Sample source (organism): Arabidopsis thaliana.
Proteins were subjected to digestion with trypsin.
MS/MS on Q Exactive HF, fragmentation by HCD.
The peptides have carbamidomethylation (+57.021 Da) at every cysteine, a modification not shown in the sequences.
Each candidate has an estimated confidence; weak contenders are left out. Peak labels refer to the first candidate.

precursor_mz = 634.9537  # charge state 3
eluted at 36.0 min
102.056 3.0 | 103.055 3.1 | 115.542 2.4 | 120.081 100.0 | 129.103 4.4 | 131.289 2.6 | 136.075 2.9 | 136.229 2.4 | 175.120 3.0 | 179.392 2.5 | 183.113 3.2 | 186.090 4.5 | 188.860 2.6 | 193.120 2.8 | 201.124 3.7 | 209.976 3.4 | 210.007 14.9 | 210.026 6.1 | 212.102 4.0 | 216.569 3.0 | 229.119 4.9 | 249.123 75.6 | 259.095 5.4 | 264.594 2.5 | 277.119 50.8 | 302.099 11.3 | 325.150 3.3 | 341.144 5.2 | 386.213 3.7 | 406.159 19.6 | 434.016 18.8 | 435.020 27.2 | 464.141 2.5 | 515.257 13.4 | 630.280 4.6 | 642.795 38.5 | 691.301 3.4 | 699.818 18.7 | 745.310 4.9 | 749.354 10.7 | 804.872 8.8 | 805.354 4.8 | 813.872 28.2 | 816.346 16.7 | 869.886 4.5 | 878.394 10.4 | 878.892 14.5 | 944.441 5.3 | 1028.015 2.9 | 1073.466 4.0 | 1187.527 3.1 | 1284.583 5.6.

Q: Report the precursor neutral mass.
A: 1901.839 Da; that is (m/z − 1.00728) times 3.

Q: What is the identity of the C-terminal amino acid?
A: R, that is, arginine.

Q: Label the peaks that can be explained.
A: 102.056 (immonium E); 120.081 (immonium F); 175.120 (y1); 201.124 (int. EV-CO); 212.102 (int. NP); 229.119 (int. EV); 249.123 (a2); 259.095 (int. EE); 277.119 (b2); 302.099 (int. ADD); 341.144 (int. PNE); 386.213 (y3); 406.159 (b3); 515.257 (y4); 630.280 (y5); 642.795 (y11++); 691.301 (y12-NH3++); 699.818 (y12++); 745.310 (y6); 749.354 (y13++); 804.872 (y14-H2O++); 805.354 (y14-NH3++); 813.872 (y14++); 816.346 (y7); 869.886 (y15-NH3++); 878.394 (y15++); 878.892 (y15++ isotope); 944.441 (y8); 1187.527 (y10); 1284.583 (y11)

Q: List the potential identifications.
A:
  FEEVNPNEKADDENPR (prob. 0.99)

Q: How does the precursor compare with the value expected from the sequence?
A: Computed m/z 634.9537, giving +0.1 ppm error.